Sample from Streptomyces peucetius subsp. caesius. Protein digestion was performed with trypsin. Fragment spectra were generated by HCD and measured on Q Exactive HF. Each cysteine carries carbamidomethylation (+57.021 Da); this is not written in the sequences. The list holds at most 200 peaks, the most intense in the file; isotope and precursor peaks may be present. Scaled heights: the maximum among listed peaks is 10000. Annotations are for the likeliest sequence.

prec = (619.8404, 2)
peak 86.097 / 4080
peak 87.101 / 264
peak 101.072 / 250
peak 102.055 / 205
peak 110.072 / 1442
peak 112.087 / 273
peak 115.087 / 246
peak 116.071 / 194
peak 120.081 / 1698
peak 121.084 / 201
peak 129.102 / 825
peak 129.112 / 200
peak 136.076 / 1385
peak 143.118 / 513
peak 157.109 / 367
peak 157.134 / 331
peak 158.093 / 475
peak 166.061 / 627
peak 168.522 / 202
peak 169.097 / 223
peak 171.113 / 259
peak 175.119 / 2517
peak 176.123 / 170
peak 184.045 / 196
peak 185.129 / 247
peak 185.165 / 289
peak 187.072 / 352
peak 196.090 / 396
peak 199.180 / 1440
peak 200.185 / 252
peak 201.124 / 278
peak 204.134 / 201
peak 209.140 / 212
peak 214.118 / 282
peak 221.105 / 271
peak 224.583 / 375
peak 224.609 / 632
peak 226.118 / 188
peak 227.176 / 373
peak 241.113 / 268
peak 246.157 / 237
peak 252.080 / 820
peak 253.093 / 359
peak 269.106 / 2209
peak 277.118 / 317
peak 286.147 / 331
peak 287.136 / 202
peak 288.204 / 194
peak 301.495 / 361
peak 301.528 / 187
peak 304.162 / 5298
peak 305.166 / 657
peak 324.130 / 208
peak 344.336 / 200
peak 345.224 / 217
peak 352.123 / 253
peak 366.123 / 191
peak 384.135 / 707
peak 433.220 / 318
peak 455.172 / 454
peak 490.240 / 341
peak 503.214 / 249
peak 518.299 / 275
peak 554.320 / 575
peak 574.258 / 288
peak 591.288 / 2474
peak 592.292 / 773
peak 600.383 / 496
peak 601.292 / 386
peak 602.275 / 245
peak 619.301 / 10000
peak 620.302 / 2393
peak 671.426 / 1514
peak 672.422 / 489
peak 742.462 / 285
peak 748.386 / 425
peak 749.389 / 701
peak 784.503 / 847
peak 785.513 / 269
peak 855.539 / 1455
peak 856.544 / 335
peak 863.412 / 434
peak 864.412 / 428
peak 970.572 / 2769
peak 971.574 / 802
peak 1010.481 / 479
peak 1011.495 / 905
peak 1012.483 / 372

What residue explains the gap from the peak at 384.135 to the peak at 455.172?
The peaks are 71.037 apart, matching alanine (A) with residue mass 71.037.

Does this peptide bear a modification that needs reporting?
Negative.

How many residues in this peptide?
Length: 12 residues.

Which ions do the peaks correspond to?
175.119: y1, 288.204: y2, 345.224: y3, 600.383: y6, 671.426: y7, 784.503: y8, 855.539: y9, 970.572: y10, 554.320: y11(2+), 269.106: b2, 384.135: b3, 455.172: b4, 157.109: y1-H2O, 158.093: y1-NH3, 366.123: b3-H2O, 241.113: a2, 143.118: internal LG-CO, 157.134: internal AI-CO, 171.113: internal LG, 185.129: internal AI, 187.072: internal DA, 214.118: internal AAA, 253.093: internal HD, 324.130: internal HDA, 86.097: immonium L/I, 110.072: immonium H, 112.087: immonium R-NH3, 87.101: immonium L/I+i, 176.123: y1+i, 785.513: y8+i, 856.544: y9+i, 971.574: y10+i

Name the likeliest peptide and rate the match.
MHDAIAAALGLR (0.99)

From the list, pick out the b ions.
b2, b3 and b4.

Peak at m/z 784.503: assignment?
Ion: y8. m/z: 784.503. Corresponds to the last 8 residues (IAAALGLR), charge 1+.

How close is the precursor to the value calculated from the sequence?
With a calculated m/z of 619.8373, the error comes to +4.9 ppm.

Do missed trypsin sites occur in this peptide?
It has none.